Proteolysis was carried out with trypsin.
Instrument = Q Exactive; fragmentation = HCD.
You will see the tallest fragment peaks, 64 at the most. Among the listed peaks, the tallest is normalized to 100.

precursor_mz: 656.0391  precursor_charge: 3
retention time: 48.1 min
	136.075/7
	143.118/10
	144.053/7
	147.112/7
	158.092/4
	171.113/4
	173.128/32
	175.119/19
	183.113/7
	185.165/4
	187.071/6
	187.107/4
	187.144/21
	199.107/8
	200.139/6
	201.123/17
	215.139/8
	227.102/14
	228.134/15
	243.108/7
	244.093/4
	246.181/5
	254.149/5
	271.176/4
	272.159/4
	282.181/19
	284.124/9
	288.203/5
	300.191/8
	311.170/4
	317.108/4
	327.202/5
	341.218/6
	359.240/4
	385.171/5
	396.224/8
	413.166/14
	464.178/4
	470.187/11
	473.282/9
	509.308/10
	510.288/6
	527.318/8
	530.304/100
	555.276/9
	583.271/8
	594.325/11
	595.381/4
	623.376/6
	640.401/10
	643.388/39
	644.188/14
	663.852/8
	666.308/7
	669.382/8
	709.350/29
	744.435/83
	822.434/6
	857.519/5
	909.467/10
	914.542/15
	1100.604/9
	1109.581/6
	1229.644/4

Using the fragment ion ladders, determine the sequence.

The precursor m/z of 656.0391 at charge 3+ translates to a neutral mass of 1965.095 Da.

Stepping through the y ions from the C-terminus, beginning from water plus a proton (19.018):
y1 175.119: +156.101 = R
y2 288.203: +113.084 = L/I
y3 359.240: +71.037 = A
y4 473.282: +114.042 = N
y5 530.304: +57.022 = G
y6 643.388: +113.084 = L/I
y7 744.435: +101.047 = T
y8 857.519: +113.084 = L/I
y9 914.542: +57.023 = G
y 1100.604: +186.062 = possibly W, or A + D, or E + G
y 1229.644: +129.040 = E
From: last y ion; to: whole peptide (MH+); difference: 736.46 = a gap of unknown composition

From the N-terminus, the b series, with one proton (1.007) as its origin:
b2 201.123: +200.116 = possibly L/I + S, or T + V
b3 300.191: +99.068 = V
b5 527.318: +227.127 = possibly A + R, or L/I + N, or Q + V
b6 640.401: +113.083 = L/I
b 1109.581: +469.180 = a gap of unknown composition

Across the two ladders, b 640.401 to the complement of y 1229.644: 97.07 = P

Sequence with mass gaps: [gap 200.116]V[gap 227.127]LPE[gap 186.062]GLTLGNALR. Leu and Ile weigh the same, so both are written L.

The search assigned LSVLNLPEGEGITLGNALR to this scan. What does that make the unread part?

200.116: LS, 200.116 by calculation
227.127: LN, 227.127 by calculation
186.062: GE, 186.064 by calculation
Peptide mass: 1965.089 Da (calculated).

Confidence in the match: very strong, 99%
Assigned peaks:
m/z 175.12: y1
m/z 288.20: y2
m/z 359.24: y3
m/z 473.28: y4
m/z 530.30: y5
m/z 643.39: y6
m/z 744.44: y7
m/z 857.52: y8
m/z 914.54: y9
m/z 1100.60: y11
m/z 1229.64: y12
m/z 663.85: y13++
m/z 201.12: b2
m/z 300.19: b3
m/z 527.32: b5
m/z 640.40: b6
m/z 1109.58: b11
m/z 158.09: y1-NH3
m/z 271.18: y2-NH3
m/z 183.11: b2-H2O
m/z 282.18: b3-H2O
m/z 509.31: b5-H2O
m/z 510.29: b5-NH3
m/z 623.38: b6-NH3
m/z 173.13: a2
m/z 143.12: internal GI-CO
m/z 171.11: internal GI
m/z 187.07: internal EG
m/z 187.11: internal SV
m/z 187.14: internal IT-CO
m/z 199.11: internal PE-CO
m/z 200.14: internal LN-CO
m/z 215.14: internal IT
m/z 227.10: internal PE
m/z 228.13: internal LN
m/z 243.11: internal GNA
m/z 244.09: internal GEG
m/z 254.15: internal GIT-H2O
m/z 272.16: internal GIT
m/z 284.12: internal PEG
m/z 327.20: internal VLN
m/z 341.22: internal LNL
m/z 413.17: internal PEGE
m/z 470.19: internal PEGEG
m/z 583.27: internal PEGEGI